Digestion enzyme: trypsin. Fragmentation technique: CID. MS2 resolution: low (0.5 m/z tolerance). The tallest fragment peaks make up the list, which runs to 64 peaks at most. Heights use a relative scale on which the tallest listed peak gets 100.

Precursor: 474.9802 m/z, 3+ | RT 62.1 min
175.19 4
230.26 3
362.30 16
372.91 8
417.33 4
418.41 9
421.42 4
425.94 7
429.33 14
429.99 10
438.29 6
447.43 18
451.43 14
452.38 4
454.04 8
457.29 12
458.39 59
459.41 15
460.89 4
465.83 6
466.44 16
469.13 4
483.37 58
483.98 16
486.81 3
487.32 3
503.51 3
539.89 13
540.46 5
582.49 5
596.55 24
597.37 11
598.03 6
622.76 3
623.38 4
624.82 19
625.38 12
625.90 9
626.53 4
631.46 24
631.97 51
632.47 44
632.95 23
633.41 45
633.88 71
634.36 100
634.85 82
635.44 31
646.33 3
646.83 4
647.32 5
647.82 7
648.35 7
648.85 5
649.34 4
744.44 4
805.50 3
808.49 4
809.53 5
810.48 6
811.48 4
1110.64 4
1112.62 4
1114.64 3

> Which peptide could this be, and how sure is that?
(+304.21)-LK(+304.21)DLLGR
Chance of being right: 95%

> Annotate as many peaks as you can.
| m/z | ion |
|---|---|
| 458.39 | y4+ |
| 483.37 | b3++ |
| 596.55 | b5++ |
| 624.82 | b6++ |
| 459.41 | y4+ isotope |
| 539.89 | b4++ |
| 418.41 | b1+ |
| 425.94 | b2++ |
| 469.13 | parent-H2O+++ |
| 175.19 | y1+ |
| 503.51 | y6++ |